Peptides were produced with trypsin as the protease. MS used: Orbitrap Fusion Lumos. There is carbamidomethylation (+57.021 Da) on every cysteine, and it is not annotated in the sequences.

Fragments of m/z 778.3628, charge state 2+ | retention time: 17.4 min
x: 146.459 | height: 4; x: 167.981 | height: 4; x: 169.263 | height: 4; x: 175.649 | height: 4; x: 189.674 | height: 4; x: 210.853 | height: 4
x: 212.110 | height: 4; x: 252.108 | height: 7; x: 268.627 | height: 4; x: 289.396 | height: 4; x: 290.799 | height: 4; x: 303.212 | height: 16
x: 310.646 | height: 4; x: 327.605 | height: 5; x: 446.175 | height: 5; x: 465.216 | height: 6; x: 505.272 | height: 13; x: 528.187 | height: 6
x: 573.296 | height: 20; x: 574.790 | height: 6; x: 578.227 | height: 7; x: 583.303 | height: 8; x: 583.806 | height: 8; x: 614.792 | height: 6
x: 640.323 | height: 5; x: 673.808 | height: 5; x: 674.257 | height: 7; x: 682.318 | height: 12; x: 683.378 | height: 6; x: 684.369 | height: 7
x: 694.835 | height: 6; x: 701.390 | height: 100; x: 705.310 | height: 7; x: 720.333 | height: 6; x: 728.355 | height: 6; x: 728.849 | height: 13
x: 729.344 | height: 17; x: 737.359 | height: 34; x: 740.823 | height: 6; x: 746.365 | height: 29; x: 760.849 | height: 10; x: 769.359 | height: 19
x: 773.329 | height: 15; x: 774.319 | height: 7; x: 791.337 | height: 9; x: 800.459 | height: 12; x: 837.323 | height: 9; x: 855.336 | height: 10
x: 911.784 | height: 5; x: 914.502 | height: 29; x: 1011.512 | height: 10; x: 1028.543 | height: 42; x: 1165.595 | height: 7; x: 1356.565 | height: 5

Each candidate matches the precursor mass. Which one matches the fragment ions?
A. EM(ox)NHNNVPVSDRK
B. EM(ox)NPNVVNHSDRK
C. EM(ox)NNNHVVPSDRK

Choose A, EM(ox)NHNNVPVSDRK. b and y ions that find a matching peak: 12 for A, 6 for B and 9 for C.

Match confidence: 99%
Fragment matches: 701.390 -> y6+ | 1028.543 -> y9+ | 746.365 -> precursor-CH4SO++ | 914.502 -> y8+ | 769.359 -> precursor-H2O++ | 303.212 -> y2+ | 505.272 -> y4+ | 800.459 -> y7+ | 855.336 -> b7+ | 1011.512 -> y9-NH3+ | 791.337 -> b7-CH4SO+ | 837.323 -> b7-H2O+ | 583.806 -> y10++ iso1 | 583.303 -> y10++ | 684.369 -> y6-NH3+ | 1165.595 -> y10+ | 578.227 -> b5-CH4SO+ | 252.108 -> int. NH | 705.310 -> b12++ | 574.790 -> y10-NH3++ | 683.378 -> y6-H2O+ | 465.216 -> int. HNNV | 528.187 -> b4+ | 640.323 -> y11++